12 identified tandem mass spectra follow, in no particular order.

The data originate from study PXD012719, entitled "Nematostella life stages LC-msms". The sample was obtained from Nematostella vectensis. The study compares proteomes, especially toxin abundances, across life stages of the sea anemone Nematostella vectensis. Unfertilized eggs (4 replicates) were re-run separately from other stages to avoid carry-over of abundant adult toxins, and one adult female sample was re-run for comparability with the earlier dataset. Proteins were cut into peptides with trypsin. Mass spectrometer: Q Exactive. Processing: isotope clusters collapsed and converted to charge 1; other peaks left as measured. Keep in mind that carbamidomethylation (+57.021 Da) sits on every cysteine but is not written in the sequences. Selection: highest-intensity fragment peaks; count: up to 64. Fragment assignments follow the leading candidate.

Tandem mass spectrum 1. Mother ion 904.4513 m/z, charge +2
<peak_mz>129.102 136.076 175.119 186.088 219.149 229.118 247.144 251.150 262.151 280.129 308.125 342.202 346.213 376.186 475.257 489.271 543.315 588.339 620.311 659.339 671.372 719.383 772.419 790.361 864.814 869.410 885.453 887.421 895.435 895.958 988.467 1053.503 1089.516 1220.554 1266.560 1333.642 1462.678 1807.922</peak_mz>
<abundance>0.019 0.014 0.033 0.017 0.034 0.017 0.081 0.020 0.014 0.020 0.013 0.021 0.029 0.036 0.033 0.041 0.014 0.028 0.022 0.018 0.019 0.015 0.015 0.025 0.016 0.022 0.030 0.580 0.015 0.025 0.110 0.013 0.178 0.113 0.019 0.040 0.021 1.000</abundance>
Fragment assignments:
* 175.119 = y1
* 262.151 = y2
* 790.361 = y8
* 887.421 = y9
* 988.467 = y10
* 1089.516 = y11
* 1220.554 = y12
* 1333.642 = y13
* 1462.678 = y14
* 247.144 = b2
* 346.213 = b3
* 475.257 = b4
* 588.339 = b5
* 719.383 = b6
* 869.410 = y9-18
* 219.149 = a2
* 895.435 = precursor-18(2+)
* 229.118 = int VE
* 342.202 = int VEL
* 376.186 = int FVE
* 489.271 = int FVEL
Proposed peptides: {"VFVELMTTPPAGSSESR": "secure, 99%"}
Precursor error: +3.2 ppm
Protein: RRM domain-containing protein (NEMVEDRAFT_v1g245351, A7SHQ6)
Protein's organism: Nematostella vectensis

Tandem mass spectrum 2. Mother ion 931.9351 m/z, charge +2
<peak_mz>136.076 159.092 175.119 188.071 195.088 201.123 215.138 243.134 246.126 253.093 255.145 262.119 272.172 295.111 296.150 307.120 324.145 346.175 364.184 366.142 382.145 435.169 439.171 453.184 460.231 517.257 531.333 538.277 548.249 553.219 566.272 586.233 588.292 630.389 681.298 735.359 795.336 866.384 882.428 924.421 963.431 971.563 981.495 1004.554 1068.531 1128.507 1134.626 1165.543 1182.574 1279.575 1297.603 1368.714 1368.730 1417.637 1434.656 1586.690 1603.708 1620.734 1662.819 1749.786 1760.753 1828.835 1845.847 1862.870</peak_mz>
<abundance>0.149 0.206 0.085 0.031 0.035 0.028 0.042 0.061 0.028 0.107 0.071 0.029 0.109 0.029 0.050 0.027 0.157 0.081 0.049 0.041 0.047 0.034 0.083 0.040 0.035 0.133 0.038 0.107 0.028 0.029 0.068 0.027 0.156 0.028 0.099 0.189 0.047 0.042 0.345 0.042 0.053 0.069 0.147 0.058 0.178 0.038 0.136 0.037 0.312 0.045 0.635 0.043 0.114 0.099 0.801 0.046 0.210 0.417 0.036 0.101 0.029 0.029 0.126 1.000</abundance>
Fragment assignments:
* 175.119 = y1
* 272.172 = y2
* 460.231 = y4
* 517.257 = y5
* 588.292 = y6
* 735.359 = y7
* 882.428 = y8
* 981.495 = y9
* 1068.531 = y10
* 1182.574 = y11
* 1297.603 = y12
* 1434.656 = y13
* 1620.734 = y14
* 1749.786 = y15
* 243.134 = b2
* 566.272 = b4
* 681.298 = b5
* 795.336 = b6
* 1128.507 = b9
* 255.145 = y2-17
* 1165.543 = y11-17
* 1279.575 = y12-18
* 1417.637 = y13-17
* 1603.708 = y14-17
* 866.384 = y15-18(2+)
* 963.431 = b8-18
* 215.138 = a2
* 538.277 = a4
* 1862.870 = precursor
* 253.093 = int HD
* 296.150 = int WH-28
* 324.145 = int WH
* 439.171 = int WHD
* 159.092 = imm(W)
Proposed peptides: {"IEWHDNSVFFAGGMPR": "secure, 99%"}
Precursor error: -0.7 ppm
Protein: Lethal giant larvae homologue 2 domain-containing protein (NEMVEDRAFT_v1g85009, A7RKR7)
Protein's organism: Nematostella vectensis

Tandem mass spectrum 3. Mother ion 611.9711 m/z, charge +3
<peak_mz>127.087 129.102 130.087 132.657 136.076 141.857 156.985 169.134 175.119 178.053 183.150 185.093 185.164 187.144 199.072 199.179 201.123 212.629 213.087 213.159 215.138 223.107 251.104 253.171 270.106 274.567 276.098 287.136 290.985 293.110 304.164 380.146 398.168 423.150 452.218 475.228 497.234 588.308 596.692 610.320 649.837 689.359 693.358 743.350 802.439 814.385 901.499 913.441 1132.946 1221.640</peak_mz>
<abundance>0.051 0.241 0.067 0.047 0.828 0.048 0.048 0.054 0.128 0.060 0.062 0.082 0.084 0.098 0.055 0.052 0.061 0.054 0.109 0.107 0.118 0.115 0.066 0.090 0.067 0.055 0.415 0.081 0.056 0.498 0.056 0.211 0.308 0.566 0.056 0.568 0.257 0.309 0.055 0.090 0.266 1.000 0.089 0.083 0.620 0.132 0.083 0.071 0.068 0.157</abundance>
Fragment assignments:
* 175.119 = y1
* 588.308 = y5
* 689.359 = y6
* 475.228 = y8(2+)
* 215.138 = b2
* 187.144 = a2
Proposed peptides: {"TLSQLENVMETQTSPR": "probable, 90%"}
Precursor error: -1.3 ppm
Protein: Sushi, von Willebrand factor type A, EGF and pentraxin domain-containing protein 1 (NEMVEDRAFT_v1g79796, A7RFK1)
Protein's organism: Nematostella vectensis

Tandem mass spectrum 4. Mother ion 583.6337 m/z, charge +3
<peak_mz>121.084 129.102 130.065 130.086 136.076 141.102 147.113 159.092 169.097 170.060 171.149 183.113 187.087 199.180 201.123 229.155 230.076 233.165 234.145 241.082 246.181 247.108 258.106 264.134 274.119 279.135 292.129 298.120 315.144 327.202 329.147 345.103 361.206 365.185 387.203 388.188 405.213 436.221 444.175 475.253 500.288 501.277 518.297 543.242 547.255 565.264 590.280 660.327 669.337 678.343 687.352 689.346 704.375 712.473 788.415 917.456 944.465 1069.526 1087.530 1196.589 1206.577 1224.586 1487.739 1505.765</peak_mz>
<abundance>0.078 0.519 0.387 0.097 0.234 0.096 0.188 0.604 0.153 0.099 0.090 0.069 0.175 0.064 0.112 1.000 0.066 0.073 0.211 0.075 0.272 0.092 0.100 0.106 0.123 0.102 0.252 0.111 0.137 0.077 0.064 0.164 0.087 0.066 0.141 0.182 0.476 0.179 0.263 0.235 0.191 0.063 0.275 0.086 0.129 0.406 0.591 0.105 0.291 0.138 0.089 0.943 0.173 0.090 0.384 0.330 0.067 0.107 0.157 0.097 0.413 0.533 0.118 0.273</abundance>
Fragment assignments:
* 147.113 = y1
* 246.181 = y2
* 361.206 = y3
* 475.253 = y4
* 590.280 = y5
* 689.346 = y6
* 788.415 = y7
* 917.456 = y8
* 292.129 = b2
* 405.213 = b3
* 518.297 = b4
* 704.375 = b5
* 129.102 = y1-18
* 130.086 = y1-17
* 229.155 = y2-17
* 274.119 = b2-18
* 387.203 = b3-18
* 388.188 = b3-17
* 500.288 = b4-18
* 687.352 = b5-17
* 264.134 = a2
* 230.076 = int DN
* 315.144 = int WQ
* 329.147 = int VDN
* 345.103 = int DND
* 444.175 = int VDND
* 136.076 = imm(Y)
* 159.092 = imm(W)
Proposed peptides: {"QYIIWQEVVDNDVK": "secure, 99%"}
Precursor error: +0.7 ppm
Protein: Beta-hexosaminidase (NEMVEDRAFT_v1g237718, A7RET7)
Protein's organism: Nematostella vectensis

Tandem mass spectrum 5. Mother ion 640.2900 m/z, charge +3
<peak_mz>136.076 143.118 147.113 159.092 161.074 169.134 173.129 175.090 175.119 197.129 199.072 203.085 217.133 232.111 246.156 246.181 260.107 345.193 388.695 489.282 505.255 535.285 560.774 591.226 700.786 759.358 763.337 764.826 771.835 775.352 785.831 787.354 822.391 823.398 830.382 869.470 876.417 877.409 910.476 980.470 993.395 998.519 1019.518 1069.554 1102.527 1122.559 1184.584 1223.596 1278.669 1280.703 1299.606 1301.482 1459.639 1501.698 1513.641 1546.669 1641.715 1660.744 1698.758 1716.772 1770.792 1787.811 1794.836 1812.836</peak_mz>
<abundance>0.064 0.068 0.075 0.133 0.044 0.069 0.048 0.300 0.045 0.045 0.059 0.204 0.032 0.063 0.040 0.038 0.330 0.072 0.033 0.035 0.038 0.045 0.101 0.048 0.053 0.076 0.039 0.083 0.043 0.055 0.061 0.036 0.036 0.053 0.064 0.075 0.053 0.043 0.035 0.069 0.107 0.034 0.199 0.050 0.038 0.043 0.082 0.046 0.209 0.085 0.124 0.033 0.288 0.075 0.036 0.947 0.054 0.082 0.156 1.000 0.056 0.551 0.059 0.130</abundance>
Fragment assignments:
* 147.113 = y1
* 246.181 = y2
* 489.282 = y4
* 869.470 = y7
* 998.519 = y8
* 1069.554 = y9
* 535.285 = y9(2+)
* 1184.584 = y10
* 1299.606 = y11
* 1459.639 = y12
* 1546.669 = y13
* 830.382 = y14(2+)
* 1716.772 = y15
* 1787.811 = y16
* 203.085 = b2
* 260.107 = b3
* 1698.758 = y15-18
* 1770.792 = y16-17
* 175.090 = a2
* 232.111 = a3
* 159.092 = imm(W)
Proposed peptides: {"MAGLSCDDAESHRGWVK": "secure, 99%"}
Precursor error: +1.0 ppm
Protein: Thioredoxin domain-containing protein (NEMVEDRAFT_v1g234225, A7RMT9)
Protein's organism: Nematostella vectensis

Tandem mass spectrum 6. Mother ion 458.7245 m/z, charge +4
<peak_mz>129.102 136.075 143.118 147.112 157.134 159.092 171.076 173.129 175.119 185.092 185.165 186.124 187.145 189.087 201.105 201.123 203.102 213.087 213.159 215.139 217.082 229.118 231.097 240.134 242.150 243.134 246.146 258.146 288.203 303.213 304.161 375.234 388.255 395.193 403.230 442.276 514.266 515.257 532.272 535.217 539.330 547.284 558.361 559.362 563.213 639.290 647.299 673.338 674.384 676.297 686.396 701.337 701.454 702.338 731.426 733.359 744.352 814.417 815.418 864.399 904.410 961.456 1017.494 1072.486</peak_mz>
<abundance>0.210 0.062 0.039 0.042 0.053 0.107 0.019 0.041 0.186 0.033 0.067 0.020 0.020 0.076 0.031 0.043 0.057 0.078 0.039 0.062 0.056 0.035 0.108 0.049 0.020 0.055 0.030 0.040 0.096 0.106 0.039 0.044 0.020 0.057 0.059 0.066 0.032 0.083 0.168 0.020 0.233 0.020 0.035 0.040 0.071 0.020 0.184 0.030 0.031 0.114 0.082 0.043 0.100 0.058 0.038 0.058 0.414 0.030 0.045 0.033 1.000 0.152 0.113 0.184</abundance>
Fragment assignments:
* 175.119 = y1
* 304.161 = y2
* 403.230 = y3
* 532.272 = y4
* 647.299 = y5
* 744.352 = y6
* 563.213 = b4
* 676.297 = b5
* 395.193 = b6(2+)
* 904.410 = b7
* 1017.494 = b8
* 514.266 = y4-18
* 535.217 = a4
* 185.092 = int PD-28
* 201.123 = int LD-28
* 213.087 = int PD
* 229.118 = int LD
Proposed peptides: {"HQHCLLDIAPDEVER": "secure, 99%"}
Precursor error: +0.3 ppm
Protein: Tight junction protein ZO-1 (NEMVEDRAFT_v1g242549, A7S398)
Protein's organism: Nematostella vectensis

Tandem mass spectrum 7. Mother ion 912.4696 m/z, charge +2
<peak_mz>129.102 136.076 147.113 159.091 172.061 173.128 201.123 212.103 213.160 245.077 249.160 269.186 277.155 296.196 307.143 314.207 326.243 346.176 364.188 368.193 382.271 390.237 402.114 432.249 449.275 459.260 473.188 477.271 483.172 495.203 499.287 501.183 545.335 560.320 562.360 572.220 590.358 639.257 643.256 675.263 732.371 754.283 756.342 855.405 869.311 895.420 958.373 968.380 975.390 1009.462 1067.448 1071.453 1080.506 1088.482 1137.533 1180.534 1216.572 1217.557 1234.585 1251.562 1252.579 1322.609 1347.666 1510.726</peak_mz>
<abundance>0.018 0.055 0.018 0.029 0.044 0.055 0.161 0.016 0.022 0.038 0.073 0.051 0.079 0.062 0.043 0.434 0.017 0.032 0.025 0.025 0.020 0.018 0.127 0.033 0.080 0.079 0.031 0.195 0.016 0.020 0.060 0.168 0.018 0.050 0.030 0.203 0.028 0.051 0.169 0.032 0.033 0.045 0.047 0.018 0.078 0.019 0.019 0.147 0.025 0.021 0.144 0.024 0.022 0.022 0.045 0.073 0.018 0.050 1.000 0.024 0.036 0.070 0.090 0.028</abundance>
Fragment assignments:
* 147.113 = y1
* 560.320 = y4
* 732.371 = y6
* 1080.506 = y9
* 1137.533 = y10
* 1234.585 = y11
* 1347.666 = y12
* 1510.726 = y13
* 201.123 = b2
* 314.207 = b3
* 477.271 = b4
* 590.358 = b5
* 129.102 = y1-18
* 1216.572 = y11-18
* 1217.557 = y11-17
* 296.196 = b3-18
* 459.260 = b4-18
* 173.128 = a2
* 449.275 = a4
* 562.360 = a5
* 249.160 = int LY-28
* 277.155 = int LY
* 390.237 = int LLY
* 136.076 = imm(Y)
* 159.091 = imm(W)
Proposed peptides: {"SLLYIPGANYGDNWLK": "secure, 99%"}
Precursor error: -0.4 ppm
Protein: MAM and LDL-receptor class A domain-containing protein (NEMVEDRAFT_v1g239043, A7RL31)
Protein's organism: Nematostella vectensis

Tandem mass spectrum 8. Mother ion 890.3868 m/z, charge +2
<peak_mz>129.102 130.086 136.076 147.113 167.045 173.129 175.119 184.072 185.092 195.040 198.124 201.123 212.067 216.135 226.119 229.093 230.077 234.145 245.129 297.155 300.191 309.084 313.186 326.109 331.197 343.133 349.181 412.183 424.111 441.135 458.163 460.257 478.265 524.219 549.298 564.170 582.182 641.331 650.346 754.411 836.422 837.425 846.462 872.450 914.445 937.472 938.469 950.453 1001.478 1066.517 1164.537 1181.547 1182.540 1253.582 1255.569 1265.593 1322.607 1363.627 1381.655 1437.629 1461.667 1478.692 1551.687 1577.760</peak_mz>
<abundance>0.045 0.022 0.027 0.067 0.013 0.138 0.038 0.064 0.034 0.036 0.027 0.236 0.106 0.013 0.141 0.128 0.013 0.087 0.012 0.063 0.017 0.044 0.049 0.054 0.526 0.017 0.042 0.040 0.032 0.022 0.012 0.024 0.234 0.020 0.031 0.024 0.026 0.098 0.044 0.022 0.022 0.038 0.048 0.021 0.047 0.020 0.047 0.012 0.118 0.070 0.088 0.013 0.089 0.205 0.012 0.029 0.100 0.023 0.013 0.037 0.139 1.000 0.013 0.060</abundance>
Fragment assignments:
* 147.113 = y1
* 234.145 = y2
* 331.197 = y3
* 478.265 = y4
* 641.331 = y5
* 754.411 = y6
* 914.445 = y7
* 1001.478 = y8
* 1164.537 = y9
* 1265.593 = y10
* 1322.607 = y11
* 1437.629 = y12
* 1551.687 = y13
* 229.093 = b2
* 343.133 = b3
* 458.163 = b4
* 129.102 = y1-18
* 130.086 = y1-17
* 216.135 = y2-18
* 313.186 = y3-18
* 460.257 = y4-18
* 212.067 = b2-17
* 326.109 = b3-17
* 441.135 = b4-17
* 524.219 = int YSCI
* 136.076 = imm(Y)
Proposed peptides: {"NNNDGTYSCIYFPSK": "secure, 99%"}
Precursor error: +1.1 ppm
Protein: Calponin-homology (CH) domain-containing protein (NEMVEDRAFT_v1g239614, A7RNL3)
Protein's organism: Nematostella vectensis

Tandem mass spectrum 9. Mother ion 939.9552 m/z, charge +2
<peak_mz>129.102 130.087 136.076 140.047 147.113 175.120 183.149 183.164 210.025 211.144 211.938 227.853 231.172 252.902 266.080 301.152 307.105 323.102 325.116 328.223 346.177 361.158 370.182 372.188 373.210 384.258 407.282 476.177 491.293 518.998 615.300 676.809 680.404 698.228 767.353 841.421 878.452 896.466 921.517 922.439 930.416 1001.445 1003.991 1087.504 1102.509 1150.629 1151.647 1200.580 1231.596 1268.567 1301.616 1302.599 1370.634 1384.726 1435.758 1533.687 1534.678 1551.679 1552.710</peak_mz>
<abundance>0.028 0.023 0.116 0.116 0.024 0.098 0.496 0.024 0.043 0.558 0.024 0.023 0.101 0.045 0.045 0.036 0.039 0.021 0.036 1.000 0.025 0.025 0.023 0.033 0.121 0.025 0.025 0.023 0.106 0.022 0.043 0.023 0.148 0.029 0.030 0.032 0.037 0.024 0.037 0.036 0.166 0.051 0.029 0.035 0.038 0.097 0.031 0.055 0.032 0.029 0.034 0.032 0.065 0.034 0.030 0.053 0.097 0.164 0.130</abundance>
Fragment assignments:
* 231.172 = y2
* 328.223 = y3
* 491.293 = y4
* 878.452 = y8
* 930.416 = b8
* 1001.445 = b9
* 1102.509 = b10
* 1301.616 = b12
* 1551.679 = b14
* 1370.634 = b13-18
* 1533.687 = b14-18
* 1534.678 = b14-17
* 767.353 = b14-18(2+)
* 183.149 = int PL-28
* 211.144 = int PL
* 301.152 = int ATQ
* 372.188 = int ATQA
* 136.076 = imm(Y)
Proposed peptides: {"NKDNQCGIATQASYPLV": "probable, 90%"}
Precursor error: +0.9 ppm
Protein: Cathepsin L (NEMVEDRAFT_v1g180651, A7RPY5)
Protein's organism: Nematostella vectensis

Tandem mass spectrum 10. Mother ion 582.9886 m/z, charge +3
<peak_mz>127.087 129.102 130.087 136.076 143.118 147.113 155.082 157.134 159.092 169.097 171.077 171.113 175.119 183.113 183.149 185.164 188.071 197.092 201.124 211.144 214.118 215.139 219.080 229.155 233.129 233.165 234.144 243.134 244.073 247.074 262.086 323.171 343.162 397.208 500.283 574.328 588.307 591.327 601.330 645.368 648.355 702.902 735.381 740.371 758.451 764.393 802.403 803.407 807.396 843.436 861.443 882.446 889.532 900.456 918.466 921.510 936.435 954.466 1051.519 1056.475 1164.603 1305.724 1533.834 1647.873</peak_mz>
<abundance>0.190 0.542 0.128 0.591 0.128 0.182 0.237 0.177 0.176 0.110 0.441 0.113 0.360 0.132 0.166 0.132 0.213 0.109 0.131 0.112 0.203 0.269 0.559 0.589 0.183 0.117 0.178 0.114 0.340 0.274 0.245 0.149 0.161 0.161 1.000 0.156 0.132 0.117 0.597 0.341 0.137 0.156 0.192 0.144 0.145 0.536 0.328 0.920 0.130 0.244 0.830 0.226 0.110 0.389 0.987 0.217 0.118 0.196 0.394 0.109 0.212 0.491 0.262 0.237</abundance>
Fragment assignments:
* 147.113 = y1
* 234.144 = y2
* 648.355 = y6
* 889.532 = y8
* 1305.724 = y12
* 702.902 = y13(2+)
* 1533.834 = y14
* 1647.873 = y15
* 214.118 = b2
* 343.162 = b3
* 129.102 = y1-18
* 130.087 = y1-17
* 215.139 = y4-17(2+)
* 197.092 = b2-17
Proposed peptides: {"VNEVTDTVLKSDLVSK": "secure, 99%"}
Precursor error: +1.6 ppm
Protein: Succinate-semialdehyde dehydrogenase (NEMVEDRAFT_v1g162370, A7RT61)
Protein's organism: Nematostella vectensis

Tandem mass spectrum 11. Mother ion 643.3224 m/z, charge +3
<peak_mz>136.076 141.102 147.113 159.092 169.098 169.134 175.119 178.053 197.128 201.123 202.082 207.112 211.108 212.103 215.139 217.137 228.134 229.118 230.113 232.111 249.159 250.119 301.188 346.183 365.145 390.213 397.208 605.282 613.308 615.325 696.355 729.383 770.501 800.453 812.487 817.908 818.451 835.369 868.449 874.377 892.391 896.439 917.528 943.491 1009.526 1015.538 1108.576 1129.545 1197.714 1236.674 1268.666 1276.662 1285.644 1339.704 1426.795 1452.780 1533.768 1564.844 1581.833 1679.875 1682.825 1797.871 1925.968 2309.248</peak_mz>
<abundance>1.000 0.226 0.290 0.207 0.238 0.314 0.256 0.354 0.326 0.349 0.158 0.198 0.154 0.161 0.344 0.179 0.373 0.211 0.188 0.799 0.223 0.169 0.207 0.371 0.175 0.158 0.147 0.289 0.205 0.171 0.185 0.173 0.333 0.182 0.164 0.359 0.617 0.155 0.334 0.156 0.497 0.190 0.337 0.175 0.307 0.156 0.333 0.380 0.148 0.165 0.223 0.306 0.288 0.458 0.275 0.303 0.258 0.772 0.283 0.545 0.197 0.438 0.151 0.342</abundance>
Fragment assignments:
* 175.119 = y1
* 346.183 = y4
* 605.282 = y6
* 835.369 = y8
* 892.391 = y9
* 228.134 = b2
* 874.377 = y9-18
* 1682.825 = y17-18
* 211.108 = b2-17
Proposed peptides: {"VQPGIEELGLGTECVGGGR": "probable, 90%"}
Precursor error: -0.8 ppm
Protein: 14 kDa phosphohistidine phosphatase (NEMVEDRAFT_v1g125085, A7SNS5)
Protein's organism: Nematostella vectensis

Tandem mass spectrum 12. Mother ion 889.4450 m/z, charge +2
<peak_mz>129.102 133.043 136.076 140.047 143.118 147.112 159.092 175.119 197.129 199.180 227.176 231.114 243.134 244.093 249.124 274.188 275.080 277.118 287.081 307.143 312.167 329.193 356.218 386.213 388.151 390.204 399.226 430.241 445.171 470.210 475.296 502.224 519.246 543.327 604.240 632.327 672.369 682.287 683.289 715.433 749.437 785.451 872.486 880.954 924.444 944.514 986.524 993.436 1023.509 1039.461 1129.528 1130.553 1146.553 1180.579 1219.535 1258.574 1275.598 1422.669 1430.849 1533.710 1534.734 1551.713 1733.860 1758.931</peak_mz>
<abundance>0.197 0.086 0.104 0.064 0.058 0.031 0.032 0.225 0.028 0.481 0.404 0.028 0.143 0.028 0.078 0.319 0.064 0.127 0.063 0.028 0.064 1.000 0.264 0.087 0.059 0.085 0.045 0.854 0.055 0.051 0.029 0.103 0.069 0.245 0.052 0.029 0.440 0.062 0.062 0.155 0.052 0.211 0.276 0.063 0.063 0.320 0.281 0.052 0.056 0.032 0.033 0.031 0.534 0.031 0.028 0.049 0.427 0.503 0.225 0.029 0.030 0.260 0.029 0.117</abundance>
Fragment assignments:
* 175.119 = y1
* 329.193 = y3
* 430.241 = y4
* 543.327 = y5
* 672.369 = y6
* 785.451 = y7
* 872.486 = y8
* 986.524 = y9
* 1146.553 = y10
* 1275.598 = y11
* 1422.669 = y12
* 1551.713 = y13
* 227.176 = b2
* 356.218 = b3
* 632.327 = b5
* 993.436 = b8
* 312.167 = y3-17
* 1129.528 = y10-17
* 1258.574 = y11-17
* 1533.710 = y13-18
* 199.180 = a2
* 243.134 = int LE
* 249.124 = int EF-28
* 275.080 = int CN
* 277.118 = int EF
* 390.204 = int LEF
* 519.246 = int LEFE
* 133.043 = imm(C(cam))
Proposed peptides: {"ILEFECNSIEITPGR": "secure, 99%"}
Precursor error: +2.1 ppm
Protein: Intraflagellar transport protein 22 homolog (NEMVEDRAFT_v1g167835, A7S8S6)
Protein's organism: Nematostella vectensis